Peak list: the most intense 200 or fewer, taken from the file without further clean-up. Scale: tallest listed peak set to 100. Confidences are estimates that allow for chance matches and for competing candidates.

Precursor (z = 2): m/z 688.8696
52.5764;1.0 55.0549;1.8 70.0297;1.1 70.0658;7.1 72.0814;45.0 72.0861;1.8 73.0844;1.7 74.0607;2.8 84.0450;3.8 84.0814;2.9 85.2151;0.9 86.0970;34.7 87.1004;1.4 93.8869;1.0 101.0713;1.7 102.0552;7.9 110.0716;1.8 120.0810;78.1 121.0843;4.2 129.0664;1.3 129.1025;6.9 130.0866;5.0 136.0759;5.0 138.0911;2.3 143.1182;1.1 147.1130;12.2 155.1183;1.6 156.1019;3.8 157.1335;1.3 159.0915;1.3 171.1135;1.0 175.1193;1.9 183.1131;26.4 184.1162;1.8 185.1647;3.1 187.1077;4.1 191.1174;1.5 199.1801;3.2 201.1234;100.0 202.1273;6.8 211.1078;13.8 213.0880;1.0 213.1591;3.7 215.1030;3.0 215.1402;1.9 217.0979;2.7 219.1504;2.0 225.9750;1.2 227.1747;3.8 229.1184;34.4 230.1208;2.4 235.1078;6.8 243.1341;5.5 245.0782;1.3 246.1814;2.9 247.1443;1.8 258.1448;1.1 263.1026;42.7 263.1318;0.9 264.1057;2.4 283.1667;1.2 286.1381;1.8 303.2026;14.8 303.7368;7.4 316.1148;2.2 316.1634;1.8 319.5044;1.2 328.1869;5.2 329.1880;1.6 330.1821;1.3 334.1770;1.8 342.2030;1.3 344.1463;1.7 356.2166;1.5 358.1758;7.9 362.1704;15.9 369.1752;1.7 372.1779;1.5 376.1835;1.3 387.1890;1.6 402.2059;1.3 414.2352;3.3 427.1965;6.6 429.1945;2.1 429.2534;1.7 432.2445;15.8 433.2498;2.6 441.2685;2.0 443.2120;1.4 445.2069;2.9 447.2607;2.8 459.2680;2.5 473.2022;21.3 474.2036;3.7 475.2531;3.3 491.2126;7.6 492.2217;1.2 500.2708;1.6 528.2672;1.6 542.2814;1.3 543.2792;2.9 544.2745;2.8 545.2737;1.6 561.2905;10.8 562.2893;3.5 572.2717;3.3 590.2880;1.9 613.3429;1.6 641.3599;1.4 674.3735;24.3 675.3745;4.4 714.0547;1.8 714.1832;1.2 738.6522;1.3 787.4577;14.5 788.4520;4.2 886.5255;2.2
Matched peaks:
immonium V	72.08
immonium V iso1	73.08
immonium E-H2O	84.05
immonium K-NH3	84.08
immonium L/I	86.10
immonium L/I iso1	87.10
a1	102.06
immonium F	120.08
immonium F iso1	121.08
y1-H2O	129.10
y1-NH3	130.09
y1	147.11
int(VI-CO)	185.16
int(DV-CO)	187.11
int(IL-CO)	199.18
a2	201.12
a2 iso1	202.13
b2-H2O	211.11
int(VI)	213.16
int(DV)	215.10
int(LE-CO)	215.14
int(VF-CO)	219.15
int(IL)	227.17
b2	229.12
b2 iso1	230.12
int(FD-CO)	235.11
int(LE)	243.13
y2	246.18
int(VF)	247.14
int(FD)	263.10
int(FD) iso1	264.11
int(EGV)	286.14
y3	303.20
int(EEG)	316.11
int(DVI)	328.19
int(DVI) iso1	329.19
int(ILE)	356.22
b3-H2O	358.18
int(VFD)	362.17
int(LEE)	372.18
b3	376.18
y4-H2O	414.24
y4	432.24
y4 iso1	433.25
int(DVIL)	441.27
b4-H2O	473.20
b4-H2O iso1	474.20
int(FDVI)	475.25
b4	491.21
y5-H2O	543.28
y5	561.29
a5	562.29
b5-H2O	572.27
b5	590.29
y6	674.37
y6 iso1	675.37
y7	787.46
y8	886.53
Leading candidate: EVFDVILEEGVK
Confidence: 0.99
Formula: C63H101N13O21 | Error: +0.8 ppm | Order taken from the database: E1-V2

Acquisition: Sample from Fructobacillus tropaeoli. Cell-free extract separated by SEC (Superdex 200) with ICP-MS detection of Se; main peak collected, reduced (DTT), alkylated (iodoacetamide), trypsin digested on filter; nanoLC C18 90 min gradient, Q Exactive HF MS/MS. Recorded for this sample: strain: CRL 2034; material: cell-free extract; medium: MRSf; time: 24 h growth; extract: size-exclusion chromatography selenium peak fraction, trypsin digest. The proteins were cleaved with trypsin. Setup: Q Exactive HF, HCD.